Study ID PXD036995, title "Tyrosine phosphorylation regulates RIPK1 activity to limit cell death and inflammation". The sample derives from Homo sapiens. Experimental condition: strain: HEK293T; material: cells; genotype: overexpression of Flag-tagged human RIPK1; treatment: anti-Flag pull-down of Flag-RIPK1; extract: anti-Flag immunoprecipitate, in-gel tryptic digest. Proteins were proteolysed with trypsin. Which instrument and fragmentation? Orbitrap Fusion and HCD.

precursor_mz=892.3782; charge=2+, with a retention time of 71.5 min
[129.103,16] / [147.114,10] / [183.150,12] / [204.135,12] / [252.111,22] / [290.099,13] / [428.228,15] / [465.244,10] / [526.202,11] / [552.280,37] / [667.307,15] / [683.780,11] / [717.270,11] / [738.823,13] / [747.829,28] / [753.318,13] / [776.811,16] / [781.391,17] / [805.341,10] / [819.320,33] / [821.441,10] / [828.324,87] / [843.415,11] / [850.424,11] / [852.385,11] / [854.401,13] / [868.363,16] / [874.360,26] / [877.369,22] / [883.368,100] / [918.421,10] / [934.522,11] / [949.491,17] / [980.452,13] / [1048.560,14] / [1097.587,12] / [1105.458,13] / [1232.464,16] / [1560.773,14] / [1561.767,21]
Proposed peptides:
1. SSDFLESAELDSGGFGK, carrying a potassium ion in place of a proton (+37.956 Da) at an undetermined site, probability 0.90
Protein match: Receptor-interacting serine/threonine-protein kinase 1 (RIPK1, Q13546) | Protein's organism: Homo sapiens
Peaks accounted for:
  883.368 precursor-H2O(2+)
  552.280 y_6
  747.829 y_14(2+)
  1232.464 b_11
  129.103 y_1-H2O
  667.307 y_7
  290.099 b_3
  1105.458 y_11
  738.823 y_14-H2O(2+)
  204.135 y_2
  147.114 y_1
  465.244 y_5
  805.341 y_15(2+)